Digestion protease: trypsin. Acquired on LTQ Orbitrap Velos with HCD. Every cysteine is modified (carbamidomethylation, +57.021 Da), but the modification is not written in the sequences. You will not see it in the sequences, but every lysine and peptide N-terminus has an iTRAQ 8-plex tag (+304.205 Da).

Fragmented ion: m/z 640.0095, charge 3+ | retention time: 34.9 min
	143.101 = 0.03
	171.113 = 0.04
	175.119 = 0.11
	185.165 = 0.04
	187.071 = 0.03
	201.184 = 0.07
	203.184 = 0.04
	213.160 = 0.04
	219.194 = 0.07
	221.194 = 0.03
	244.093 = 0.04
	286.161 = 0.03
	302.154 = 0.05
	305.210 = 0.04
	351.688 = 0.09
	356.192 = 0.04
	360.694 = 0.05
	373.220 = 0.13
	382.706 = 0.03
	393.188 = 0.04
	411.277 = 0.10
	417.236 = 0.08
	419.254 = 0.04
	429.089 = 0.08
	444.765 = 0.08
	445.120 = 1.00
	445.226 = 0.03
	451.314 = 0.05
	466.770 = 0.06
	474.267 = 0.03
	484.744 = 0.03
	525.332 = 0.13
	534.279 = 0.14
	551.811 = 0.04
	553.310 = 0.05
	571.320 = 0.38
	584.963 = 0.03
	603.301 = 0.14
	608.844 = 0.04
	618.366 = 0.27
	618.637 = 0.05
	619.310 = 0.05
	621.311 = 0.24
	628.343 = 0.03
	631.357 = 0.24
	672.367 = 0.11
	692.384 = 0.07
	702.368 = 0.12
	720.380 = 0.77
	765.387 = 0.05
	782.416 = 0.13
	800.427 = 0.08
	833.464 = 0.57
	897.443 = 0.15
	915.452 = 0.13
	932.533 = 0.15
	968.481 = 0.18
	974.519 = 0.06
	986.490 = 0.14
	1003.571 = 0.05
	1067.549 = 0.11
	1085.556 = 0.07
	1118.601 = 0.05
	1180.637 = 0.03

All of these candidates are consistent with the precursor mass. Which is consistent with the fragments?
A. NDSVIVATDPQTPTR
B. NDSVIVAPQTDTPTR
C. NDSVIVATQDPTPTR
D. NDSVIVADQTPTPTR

It is D, NDSVIVADQTPTPTR.

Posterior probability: 0.99
Labelled peaks:
- 171.11: internal VA
- 175.12: y1
- 185.17: internal VI-CO
- 187.07: internal AD
- 213.16: internal VI
- 244.09: internal DQ
- 286.16: y5++
- 305.21: whole tag
- 356.19: y3-NH3
- 373.22: y3
- 419.25: b1
- 474.27: y4
- 484.74: y9-H2O++
- 534.28: b2
- 553.31: y5-H2O
- 571.32: y5
- 603.30: b3-H2O
- 621.31: b3
- 672.37: y6
- 692.38: a4
- 702.37: b4-H2O
- 720.38: b4
- 782.42: y7-H2O
- 800.43: y7
- 833.46: b5
- 897.44: y8-H2O
- 915.45: y8
- 932.53: b6
- 968.48: y9-H2O
- 986.49: y9
- 1003.57: b7
- 1067.55: y10-H2O
- 1085.56: y10
- 1118.60: b8
- 1180.64: y11-H2O